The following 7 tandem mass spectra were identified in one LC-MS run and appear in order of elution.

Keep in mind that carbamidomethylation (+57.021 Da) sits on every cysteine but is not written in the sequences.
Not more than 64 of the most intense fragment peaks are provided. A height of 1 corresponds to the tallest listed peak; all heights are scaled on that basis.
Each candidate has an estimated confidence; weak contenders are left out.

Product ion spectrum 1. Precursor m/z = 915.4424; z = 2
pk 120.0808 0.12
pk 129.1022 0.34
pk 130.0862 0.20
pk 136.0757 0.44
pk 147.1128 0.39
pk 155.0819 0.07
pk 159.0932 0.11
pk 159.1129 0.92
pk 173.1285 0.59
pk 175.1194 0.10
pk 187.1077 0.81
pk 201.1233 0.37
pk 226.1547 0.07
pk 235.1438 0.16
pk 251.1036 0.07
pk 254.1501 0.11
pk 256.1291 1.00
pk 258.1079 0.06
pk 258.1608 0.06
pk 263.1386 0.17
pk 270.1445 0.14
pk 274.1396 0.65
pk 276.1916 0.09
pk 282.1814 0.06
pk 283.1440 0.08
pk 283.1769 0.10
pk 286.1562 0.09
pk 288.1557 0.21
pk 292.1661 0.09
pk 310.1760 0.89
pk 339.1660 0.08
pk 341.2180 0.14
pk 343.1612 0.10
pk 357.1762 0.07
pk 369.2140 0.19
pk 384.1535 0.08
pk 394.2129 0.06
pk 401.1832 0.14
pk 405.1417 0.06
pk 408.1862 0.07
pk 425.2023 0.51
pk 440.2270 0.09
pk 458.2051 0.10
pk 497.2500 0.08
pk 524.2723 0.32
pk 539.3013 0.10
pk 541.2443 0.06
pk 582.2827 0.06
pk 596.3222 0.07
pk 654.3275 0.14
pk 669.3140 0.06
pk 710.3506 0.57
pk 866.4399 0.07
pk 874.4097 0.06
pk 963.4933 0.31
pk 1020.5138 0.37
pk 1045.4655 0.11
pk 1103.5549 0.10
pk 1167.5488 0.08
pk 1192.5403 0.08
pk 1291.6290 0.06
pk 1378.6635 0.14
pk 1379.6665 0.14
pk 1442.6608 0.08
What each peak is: 147.11 -> y1, 310.18 -> y2, 425.20 -> y3, 524.27 -> y4, 710.35 -> y5, 866.44 -> y7, 963.49 -> y8, 1020.51 -> y9, 1167.55 -> y10, 1442.66 -> y13, 187.11 -> b2, 274.14 -> b3, 129.10 -> y1-H2O, 130.09 -> y1-NH3, 292.17 -> y2-H2O, 1103.55 -> y10-CH4SO, 1291.63 -> y12-CH4SO, 669.31 -> y12-H2O²⁺, 1378.66 -> y13-CH4SO, 256.13 -> b3-H2O, 369.21 -> b4-H2O, 159.11 -> a2, 155.08 -> GP internal, 173.13 -> SI-CO internal, 201.12 -> SI internal, 254.15 -> PGV internal, 258.16 -> VW-CO internal, 270.14 -> SIS-H2O internal, 286.16 -> VW internal, 288.16 -> SIS internal, 401.18 -> WVD internal, 440.23 -> PGVW internal, 539.30 -> PGVWV internal, 654.33 -> PGVWVD internal, 136.08 -> immonium Y, 159.09 -> immonium W, 1379.67 -> y13-CH4SO 13C
Assignment: SVSISSTM[Oxidation]GPGVWVDYK selected as M+1 - secure, 99%
Formula: C81H125N19O27S; Cleavages seen: 12 of 16; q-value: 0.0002; Residues the ladder does not order: S1-V2, S5-T7, G11-V12

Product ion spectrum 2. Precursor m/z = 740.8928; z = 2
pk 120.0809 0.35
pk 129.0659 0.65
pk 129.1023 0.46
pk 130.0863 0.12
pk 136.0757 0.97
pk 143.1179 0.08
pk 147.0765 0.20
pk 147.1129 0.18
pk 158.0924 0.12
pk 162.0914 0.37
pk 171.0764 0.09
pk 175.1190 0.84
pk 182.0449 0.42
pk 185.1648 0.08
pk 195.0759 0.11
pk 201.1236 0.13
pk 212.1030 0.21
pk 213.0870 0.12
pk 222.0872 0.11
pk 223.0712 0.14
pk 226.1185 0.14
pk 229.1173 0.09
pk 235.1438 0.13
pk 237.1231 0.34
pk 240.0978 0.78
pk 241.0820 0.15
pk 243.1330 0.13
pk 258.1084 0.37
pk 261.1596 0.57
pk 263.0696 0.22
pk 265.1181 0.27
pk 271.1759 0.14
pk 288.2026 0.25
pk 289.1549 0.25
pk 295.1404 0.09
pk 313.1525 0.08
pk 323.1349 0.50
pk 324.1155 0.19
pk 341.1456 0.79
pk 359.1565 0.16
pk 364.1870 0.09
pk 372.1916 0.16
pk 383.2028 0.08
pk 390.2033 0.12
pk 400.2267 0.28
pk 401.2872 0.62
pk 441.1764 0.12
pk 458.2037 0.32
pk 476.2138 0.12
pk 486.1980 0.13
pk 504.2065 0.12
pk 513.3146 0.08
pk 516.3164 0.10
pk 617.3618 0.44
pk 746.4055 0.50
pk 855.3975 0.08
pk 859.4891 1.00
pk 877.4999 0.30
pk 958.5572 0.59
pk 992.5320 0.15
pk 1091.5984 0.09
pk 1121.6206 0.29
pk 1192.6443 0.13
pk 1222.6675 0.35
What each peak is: 175.12 -> y1, 288.20 -> y2, 401.29 -> y3, 516.32 -> y4, 617.36 -> y5, 746.41 -> y6, 859.49 -> y7, 958.56 -> y8, 1121.62 -> y9, 1222.67 -> y10, 258.11 -> b2, 359.16 -> b3, 158.09 -> y1-NH3, 271.18 -> y2-NH3, 240.10 -> b2-H2O, 241.08 -> b2-NH3, 341.15 -> b3-H2O, 504.21 -> b4-H2O, 201.12 -> DI-CO internal, 229.12 -> DI internal, 237.12 -> TY-CO internal, 243.13 -> IE internal, 265.12 -> TY internal, 364.19 -> TYV internal, 136.08 -> immonium Y
Assignment: EQTYVIETDIIR selected as M+1 - secure, 99%
Formula: C65H106N16O23; Cleavages seen: 10 of 11; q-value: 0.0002; Residues the ladder does not order: E1-Q2

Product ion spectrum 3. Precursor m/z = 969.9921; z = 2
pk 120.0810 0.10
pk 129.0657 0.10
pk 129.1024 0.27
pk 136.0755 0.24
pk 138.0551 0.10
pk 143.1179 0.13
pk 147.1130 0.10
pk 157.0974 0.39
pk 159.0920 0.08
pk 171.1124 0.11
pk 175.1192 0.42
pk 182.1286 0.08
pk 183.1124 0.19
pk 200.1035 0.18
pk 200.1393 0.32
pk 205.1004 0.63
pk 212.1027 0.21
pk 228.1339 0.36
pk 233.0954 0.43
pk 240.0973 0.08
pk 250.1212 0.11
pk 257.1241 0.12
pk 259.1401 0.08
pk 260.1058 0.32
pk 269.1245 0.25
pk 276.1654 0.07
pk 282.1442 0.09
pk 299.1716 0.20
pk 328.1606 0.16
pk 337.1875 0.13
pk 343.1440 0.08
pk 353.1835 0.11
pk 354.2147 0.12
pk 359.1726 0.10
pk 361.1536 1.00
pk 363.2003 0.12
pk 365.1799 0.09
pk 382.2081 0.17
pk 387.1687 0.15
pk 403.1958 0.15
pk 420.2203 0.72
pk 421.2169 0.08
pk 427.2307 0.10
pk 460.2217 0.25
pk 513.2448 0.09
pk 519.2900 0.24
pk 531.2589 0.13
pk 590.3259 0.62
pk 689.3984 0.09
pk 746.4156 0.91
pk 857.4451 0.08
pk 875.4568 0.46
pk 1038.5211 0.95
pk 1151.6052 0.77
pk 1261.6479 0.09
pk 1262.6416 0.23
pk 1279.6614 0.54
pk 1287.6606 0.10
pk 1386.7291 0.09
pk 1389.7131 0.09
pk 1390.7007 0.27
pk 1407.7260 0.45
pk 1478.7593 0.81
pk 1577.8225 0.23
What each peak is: 175.12 -> y1, 276.17 -> y2, 363.20 -> y3, 420.22 -> y4, 519.29 -> y5, 590.33 -> y6, 689.40 -> y7, 746.42 -> y8, 875.46 -> y9, 1038.52 -> y10, 1151.61 -> y11, 1279.66 -> y12, 1407.73 -> y13, 1478.76 -> y14, 1577.82 -> y15, 233.10 -> b2, 361.15 -> b3, 460.22 -> b4, 531.26 -> b5, 259.14 -> y2-NH3, 403.20 -> y4-NH3, 857.45 -> y9-H2O, 1261.65 -> y12-H2O, 1262.64 -> y12-NH3, 1389.71 -> y13-H2O, 1390.70 -> y13-NH3, 343.14 -> b3-H2O, 513.24 -> b5-H2O, 205.10 -> a2, 129.10 -> GV-CO internal, 143.12 -> VA-CO internal, 157.10 -> GV internal, 171.11 -> VA internal, 200.10 -> AQ internal, 200.14 -> QV-CO internal, 228.13 -> QV internal, 257.12 -> QQ internal, 260.11 -> MQ internal, 299.17 -> QVA internal, 328.16 -> AQQ internal, 359.17 -> MQV internal, 427.23 -> QVAQ internal, 136.08 -> immonium Y
Assignment: TMQVAQQLYEGVAVGSTR selected as M+1 - secure, 99%
Formula: C82H136N24O28S; Cleavages seen: 16 of 17; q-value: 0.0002; Residues the ladder does not order: T1-M2

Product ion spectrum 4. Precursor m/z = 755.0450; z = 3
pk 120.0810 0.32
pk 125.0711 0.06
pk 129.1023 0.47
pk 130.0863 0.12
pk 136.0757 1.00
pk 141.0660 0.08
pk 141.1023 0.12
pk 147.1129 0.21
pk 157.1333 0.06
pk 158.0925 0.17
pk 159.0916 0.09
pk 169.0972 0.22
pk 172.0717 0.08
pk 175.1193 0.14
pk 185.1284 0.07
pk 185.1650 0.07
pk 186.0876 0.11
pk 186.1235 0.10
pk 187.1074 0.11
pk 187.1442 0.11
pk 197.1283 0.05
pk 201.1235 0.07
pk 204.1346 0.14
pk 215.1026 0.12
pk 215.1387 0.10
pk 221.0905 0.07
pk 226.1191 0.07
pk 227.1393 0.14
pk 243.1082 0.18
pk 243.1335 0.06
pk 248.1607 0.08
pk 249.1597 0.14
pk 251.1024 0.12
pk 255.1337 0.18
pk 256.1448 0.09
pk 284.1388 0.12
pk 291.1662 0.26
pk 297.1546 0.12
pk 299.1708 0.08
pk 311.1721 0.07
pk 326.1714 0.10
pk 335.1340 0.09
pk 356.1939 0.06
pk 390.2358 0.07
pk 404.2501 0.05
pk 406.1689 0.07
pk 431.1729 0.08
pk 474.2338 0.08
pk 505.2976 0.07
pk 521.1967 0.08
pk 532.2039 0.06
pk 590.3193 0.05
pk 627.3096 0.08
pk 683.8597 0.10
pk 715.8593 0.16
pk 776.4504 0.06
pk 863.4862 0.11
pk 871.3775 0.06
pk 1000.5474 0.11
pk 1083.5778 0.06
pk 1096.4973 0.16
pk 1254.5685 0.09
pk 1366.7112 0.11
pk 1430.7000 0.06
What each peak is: 147.11 -> y1, 204.13 -> y2, 291.17 -> y3, 404.25 -> y4, 505.30 -> y5, 776.45 -> y8, 863.49 -> y9, 1000.55 -> y10, 1430.70 -> y13, 715.86 -> y13²⁺, 215.10 -> b2, 129.10 -> y1-H2O, 130.09 -> y1-NH3, 186.12 -> y2-H2O, 1083.58 -> y11-CH4SO, 1366.71 -> y13-CH4SO, 683.86 -> y13-CH4SO²⁺, 532.20 -> b5-NH3, 187.11 -> a2, 243.11 -> GNA internal, 299.17 -> NAI internal, 335.13 -> YGN internal, 356.19 -> GNAI internal, 406.17 -> YGNA internal, 431.17 -> PWM[Oxidation] internal, 136.08 -> immonium Y, 159.09 -> immonium W
Assignment: VDYGNAIVPWM[Oxidation]HSTGITISGK selected as M+1 - probable, 85% or VDYGNAIVPW[Oxidation]MHSTGITISGK selected as M+1 - outside chance, 10%
The peaks do not settle the modification site.
Formula: C101H156N26O31S; Cleavages seen: 10 of 20; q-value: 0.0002; Residues the ladder does not order: V1-D2, Y3-V8, P9-M11, T14-I16

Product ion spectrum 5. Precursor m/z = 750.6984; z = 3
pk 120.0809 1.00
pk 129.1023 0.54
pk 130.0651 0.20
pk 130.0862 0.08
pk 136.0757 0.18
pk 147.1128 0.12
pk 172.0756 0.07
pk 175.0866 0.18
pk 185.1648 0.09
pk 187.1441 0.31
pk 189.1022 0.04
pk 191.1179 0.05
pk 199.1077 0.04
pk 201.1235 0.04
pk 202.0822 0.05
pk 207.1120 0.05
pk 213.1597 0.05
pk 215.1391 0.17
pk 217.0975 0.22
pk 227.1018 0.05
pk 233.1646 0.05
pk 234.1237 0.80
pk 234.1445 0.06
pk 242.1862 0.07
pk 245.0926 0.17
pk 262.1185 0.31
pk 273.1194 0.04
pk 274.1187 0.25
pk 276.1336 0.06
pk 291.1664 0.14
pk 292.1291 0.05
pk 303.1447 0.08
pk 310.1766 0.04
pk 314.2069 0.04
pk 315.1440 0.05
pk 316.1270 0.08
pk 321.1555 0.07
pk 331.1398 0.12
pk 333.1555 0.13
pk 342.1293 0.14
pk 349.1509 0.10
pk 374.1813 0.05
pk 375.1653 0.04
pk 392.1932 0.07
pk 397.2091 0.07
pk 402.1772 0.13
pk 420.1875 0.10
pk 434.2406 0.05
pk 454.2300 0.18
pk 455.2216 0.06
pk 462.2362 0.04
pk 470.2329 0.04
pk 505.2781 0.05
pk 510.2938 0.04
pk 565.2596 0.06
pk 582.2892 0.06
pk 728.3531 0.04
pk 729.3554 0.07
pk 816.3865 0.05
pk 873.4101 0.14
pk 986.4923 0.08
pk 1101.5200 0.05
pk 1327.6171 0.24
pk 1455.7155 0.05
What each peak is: 147.11 -> y1, 234.14 -> y2, 291.17 -> y3, 454.23 -> y4, 582.29 -> y5, 729.36 -> y6, 816.39 -> y7, 873.41 -> y8, 986.49 -> y9, 1101.52 -> y10, 1327.62 -> y12, 1455.72 -> y13, 728.35 -> y13²⁺, 262.12 -> b2, 333.16 -> b3, 129.10 -> y1-H2O, 130.09 -> y1-NH3, 565.26 -> y5-NH3, 245.09 -> b2-NH3, 315.14 -> b3-H2O, 316.13 -> b3-NH3, 234.12 -> a2, 199.11 -> PE-CO internal, 202.08 -> GGS internal, 227.10 -> PE internal, 242.19 -> IK internal, 273.12 -> AGGS internal, 276.13 -> FQ internal, 292.13 -> QY internal, 342.13 -> PED internal, 349.15 -> QYG internal, 420.19 -> GSFQ internal, 120.08 -> immonium F, 136.08 -> immonium Y
Assignment: NFAGGSFIKPEDIGSFQYGSK selected as M+1 - secure, 99%
Formula: C103H149N25O32; Cleavages seen: 14 of 20; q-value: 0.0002; Residues the ladder does not order: N1-F2, G4-I8, P10-E11

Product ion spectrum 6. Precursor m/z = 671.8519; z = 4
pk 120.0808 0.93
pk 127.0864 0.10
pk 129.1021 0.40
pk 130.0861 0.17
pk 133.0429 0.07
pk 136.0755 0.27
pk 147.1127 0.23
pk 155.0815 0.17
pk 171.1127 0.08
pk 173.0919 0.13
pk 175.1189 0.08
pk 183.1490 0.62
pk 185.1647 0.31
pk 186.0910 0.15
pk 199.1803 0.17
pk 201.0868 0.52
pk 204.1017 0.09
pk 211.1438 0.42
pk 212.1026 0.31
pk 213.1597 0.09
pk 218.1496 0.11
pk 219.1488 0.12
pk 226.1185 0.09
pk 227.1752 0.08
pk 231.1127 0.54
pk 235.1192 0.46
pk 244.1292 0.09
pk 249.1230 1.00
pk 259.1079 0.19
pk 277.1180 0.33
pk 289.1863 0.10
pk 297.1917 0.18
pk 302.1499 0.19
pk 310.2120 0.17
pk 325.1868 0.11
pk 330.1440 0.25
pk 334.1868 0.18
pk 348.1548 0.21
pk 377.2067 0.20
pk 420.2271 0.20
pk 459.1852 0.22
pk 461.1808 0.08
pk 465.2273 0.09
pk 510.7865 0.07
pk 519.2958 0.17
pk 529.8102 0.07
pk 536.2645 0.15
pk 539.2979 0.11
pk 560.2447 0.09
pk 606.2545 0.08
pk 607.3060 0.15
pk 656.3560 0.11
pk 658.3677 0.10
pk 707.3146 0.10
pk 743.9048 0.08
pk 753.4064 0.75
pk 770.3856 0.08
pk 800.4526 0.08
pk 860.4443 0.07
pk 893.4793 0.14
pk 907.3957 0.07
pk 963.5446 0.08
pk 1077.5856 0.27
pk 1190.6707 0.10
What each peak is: 147.11 -> y1, 218.15 -> y2, 289.19 -> y3, 420.23 -> y4, 519.30 -> y5, 656.36 -> y6, 753.41 -> y7, 377.21 -> y7²⁺, 963.54 -> y9, 510.79 -> y10²⁺, 1077.59 -> y11, 539.30 -> y11²⁺, 1190.67 -> y12, 277.12 -> b2, 348.15 -> b3, 129.10 -> y1-H2O, 130.09 -> y1-NH3, 259.11 -> b2-H2O, 330.14 -> b3-H2O, 459.19 -> b4-H2O, 606.25 -> b5-H2O, 249.12 -> a2, 127.09 -> GP-CO internal, 155.08 -> GP internal, 171.11 -> IG internal, 173.09 -> AE-CO internal, 183.15 -> PL-CO internal, 185.16 -> LV-CO internal, 201.09 -> AE internal, 211.14 -> PL internal, 212.10 -> GGP internal, 213.16 -> LV internal, 235.12 -> PH internal, 244.13 -> DK internal, 310.21 -> PLV internal, 325.19 -> IGGP internal, 334.19 -> PHV internal, 461.18 -> DKGC internal, 465.23 -> PHVM internal, 536.26 -> PHVMA internal, 607.31 -> PHVMAA internal, 120.08 -> immonium F, 133.04 -> immonium C(cam)
Assignment: EFAEFVDKGCPLVIGGPLPHVMAAK selected as M+2 - secure, 99%
Formula: C123H192N30O33S2; Cleavages seen: 13 of 24; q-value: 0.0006; Residues the ladder does not order: E1-F2, E4-V13, P17-L18

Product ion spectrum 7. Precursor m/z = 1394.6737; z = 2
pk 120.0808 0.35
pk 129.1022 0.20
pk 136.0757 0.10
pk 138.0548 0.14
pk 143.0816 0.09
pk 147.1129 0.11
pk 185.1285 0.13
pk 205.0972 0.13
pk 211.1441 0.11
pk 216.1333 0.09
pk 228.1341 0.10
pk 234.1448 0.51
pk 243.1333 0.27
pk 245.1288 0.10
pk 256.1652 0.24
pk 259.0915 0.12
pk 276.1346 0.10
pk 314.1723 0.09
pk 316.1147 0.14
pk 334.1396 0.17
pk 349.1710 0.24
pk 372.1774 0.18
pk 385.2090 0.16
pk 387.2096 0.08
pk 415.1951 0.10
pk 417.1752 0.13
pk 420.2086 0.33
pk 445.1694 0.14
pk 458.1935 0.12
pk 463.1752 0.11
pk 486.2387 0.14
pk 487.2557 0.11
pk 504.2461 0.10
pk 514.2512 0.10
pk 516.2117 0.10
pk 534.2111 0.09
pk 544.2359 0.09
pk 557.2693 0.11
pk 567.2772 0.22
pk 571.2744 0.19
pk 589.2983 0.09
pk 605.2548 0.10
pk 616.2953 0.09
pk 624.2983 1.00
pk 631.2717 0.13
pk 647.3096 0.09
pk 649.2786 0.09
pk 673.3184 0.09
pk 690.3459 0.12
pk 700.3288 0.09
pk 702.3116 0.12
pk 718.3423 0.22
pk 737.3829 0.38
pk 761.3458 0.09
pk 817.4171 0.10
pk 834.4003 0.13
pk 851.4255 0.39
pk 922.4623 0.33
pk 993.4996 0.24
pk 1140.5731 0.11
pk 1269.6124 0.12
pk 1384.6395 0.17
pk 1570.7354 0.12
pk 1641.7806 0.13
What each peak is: 147.11 -> y1, 234.14 -> y2, 349.17 -> y3, 420.21 -> y4, 567.28 -> y5, 624.30 -> y6, 737.38 -> y7, 851.43 -> y8, 922.46 -> y9, 993.50 -> y10, 1140.57 -> y11, 1269.61 -> y12, 1384.64 -> y13, 1570.74 -> y15, 1641.78 -> y16, 143.08 -> b2, 256.17 -> b3, 385.21 -> b4, 514.25 -> b5, 571.27 -> b6, 718.34 -> b7, 817.42 -> b8, 129.10 -> y1-H2O, 216.13 -> y2-H2O, 834.40 -> y8-NH3, 700.33 -> b7-H2O, 690.35 -> a7, 185.13 -> AL internal, 205.10 -> GF internal, 228.13 -> NI internal, 243.13 -> LE internal, 259.09 -> EE internal, 276.13 -> GFA internal, 314.17 -> ALE internal, 316.11 -> EEG internal, 334.14 -> EGF internal, 372.18 -> LEE internal, 120.08 -> immonium F
Assignment: AALEEGFVTDIASVDEFAANIGFADSK selected as M+1 - secure, 99%
Formula: C124H187N29O44; Cleavages seen: 22 of 26; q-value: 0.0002; Residues the ladder does not order: T9-I11, S13-V14

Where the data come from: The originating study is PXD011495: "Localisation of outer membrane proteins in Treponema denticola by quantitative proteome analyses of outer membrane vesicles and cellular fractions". Species of origin: Treponema denticola ATCC 35405. The enzyme used for digestion was trypsin. Instrument | Q Exactive.